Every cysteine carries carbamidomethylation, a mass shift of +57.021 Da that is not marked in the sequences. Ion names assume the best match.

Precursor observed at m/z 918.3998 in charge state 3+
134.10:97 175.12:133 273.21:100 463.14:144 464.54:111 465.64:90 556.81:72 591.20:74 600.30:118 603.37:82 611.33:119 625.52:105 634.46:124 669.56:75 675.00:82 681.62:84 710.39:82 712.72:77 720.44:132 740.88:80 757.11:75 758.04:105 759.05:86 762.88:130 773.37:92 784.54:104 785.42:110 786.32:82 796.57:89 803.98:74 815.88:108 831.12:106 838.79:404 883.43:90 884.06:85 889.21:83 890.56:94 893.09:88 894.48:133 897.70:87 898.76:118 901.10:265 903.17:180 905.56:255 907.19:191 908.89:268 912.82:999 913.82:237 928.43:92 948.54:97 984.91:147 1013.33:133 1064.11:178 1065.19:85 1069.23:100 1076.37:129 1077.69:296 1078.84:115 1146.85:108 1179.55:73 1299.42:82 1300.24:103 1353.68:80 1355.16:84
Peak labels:
y1+ +R 175.12
y5+ 463.14
y6+ +H 600.30
y8+ +GQ 785.42
y9+ +Y 948.54
y14+ 1353.68
y22++ 1076.37
b3+ +SGQ 273.21
b6+ +SSR 603.37
b20++ 984.91
b21++ +G 1013.33
b22++ +Q 1077.69
y7-H2O+ 710.39
b9-NH3+ 928.43
b19-H2O++ 894.48
p-H2O+++ 912.82
Candidates, best first:
1) SGQSSRGERHGSSSGSSSSYGQHGSGSR: 90%
Modified residues: none
Matched intensity: 33%
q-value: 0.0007
From protein: Hornerin (HRNR, Q86YZ3)
Neutral mass: 2752.178 Da
Order taken from the database: S1-Q3, S4-R6, G7-S14, G15-S19, G24-S27

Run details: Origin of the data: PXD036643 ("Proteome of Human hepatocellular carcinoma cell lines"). The sample material stems from Homo sapiens. Conditions of this sample: run type: fraction series; strain: HCCLM3; material: cultured cells; health: hepatocellular carcinoma; medium: DMEM with 10% fetal bovine serum; extract: whole-cell lysate tryptic peptides, high-pH reversed-phase fractionated; fraction: 3. Digestion was done with trypsin. The instrument in this experiment was Q Exactive HF; ions were fragmented by HCD. Fragment tolerance: 0.5 m/z.